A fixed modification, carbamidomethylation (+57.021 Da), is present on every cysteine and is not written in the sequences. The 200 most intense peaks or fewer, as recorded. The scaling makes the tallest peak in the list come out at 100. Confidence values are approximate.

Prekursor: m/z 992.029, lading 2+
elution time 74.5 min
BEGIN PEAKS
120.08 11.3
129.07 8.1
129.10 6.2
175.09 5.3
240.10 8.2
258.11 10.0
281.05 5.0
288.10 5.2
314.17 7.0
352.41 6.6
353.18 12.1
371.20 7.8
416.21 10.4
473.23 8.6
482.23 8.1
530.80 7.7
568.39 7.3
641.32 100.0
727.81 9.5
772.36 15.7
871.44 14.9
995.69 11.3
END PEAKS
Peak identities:
| m/z | ion |
|---|---|
| 416.21 | y4 |
| 473.23 | y5 |
| 641.32 | y7 |
| 772.36 | y8 |
| 871.44 | y9 |
| 258.11 | b2 |
| 371.20 | b3 |
| 129.10 | y1-H2O |
| 240.10 | b2-H2O |
| 353.18 | b3-H2O |
| 482.23 | b4-H2O |
| 129.07 | int AG |
| 314.17 | int LEA |
First choice: EQLEALTLTIVMPAGPN(deam)GK
Match probability: 85%
Chemical formula: C87H147N21O29S
Neutral mass: 1982.043 Da
Order not shown by the fragments: E1-Q2, E4-I10, P13-A14, P16-K19

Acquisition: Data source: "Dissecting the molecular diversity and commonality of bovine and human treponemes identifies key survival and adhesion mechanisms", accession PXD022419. Recorded for this sample: material: cell pellet. Digestion enzyme: trypsin. Spectra were acquired on Q Exactive.